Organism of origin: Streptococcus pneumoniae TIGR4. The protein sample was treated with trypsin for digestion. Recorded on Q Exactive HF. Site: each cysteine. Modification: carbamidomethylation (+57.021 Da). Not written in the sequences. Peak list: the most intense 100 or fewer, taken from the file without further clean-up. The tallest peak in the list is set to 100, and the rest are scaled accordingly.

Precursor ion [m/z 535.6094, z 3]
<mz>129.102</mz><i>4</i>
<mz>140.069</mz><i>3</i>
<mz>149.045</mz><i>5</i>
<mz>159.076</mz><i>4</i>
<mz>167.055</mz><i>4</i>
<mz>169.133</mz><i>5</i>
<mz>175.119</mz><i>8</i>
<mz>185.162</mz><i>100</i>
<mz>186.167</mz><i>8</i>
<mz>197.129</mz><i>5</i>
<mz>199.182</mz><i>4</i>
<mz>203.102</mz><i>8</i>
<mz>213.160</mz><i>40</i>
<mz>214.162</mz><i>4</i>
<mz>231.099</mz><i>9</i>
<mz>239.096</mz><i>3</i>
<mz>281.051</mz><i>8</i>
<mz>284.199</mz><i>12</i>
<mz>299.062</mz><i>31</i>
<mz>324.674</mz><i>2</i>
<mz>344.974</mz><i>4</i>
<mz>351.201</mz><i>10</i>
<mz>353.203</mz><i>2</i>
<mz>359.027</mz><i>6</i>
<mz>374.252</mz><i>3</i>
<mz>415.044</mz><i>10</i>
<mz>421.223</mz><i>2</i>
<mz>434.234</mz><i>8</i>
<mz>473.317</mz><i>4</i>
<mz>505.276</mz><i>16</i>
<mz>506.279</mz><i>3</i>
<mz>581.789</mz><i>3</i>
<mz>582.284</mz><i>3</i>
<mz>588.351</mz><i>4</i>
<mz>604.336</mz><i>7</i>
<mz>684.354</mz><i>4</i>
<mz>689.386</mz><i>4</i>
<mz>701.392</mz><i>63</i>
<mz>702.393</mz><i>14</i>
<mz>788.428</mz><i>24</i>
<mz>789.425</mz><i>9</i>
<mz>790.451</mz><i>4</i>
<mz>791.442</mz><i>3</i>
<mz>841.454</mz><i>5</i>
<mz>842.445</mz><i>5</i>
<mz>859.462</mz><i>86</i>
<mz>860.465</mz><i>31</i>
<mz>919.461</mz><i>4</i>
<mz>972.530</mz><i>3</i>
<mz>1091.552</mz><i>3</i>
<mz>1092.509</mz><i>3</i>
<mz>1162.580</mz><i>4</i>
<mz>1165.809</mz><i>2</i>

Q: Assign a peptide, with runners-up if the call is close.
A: LVTEAGDETTDVAKR
Estimated probability: 99%

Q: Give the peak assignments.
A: y1+ (175.119), a2+ (185.162), a2+ 13C (186.167), b2+ (213.160), b2+ 13C (214.162), y3+ (374.252), y4+ (473.317), y11++ (581.789), y5+ (588.351), y6+ (689.386), y7+ (790.451), y10+ (1091.552), y11+ (1162.580)
Probable co-eluting peptide: VIASPVAGTTR/2 at m/z 536.31, with b3+ (284.199), y4+ (434.234), y5+ (505.276), y7+ (701.392), y8+ (788.428), y9+ (859.462)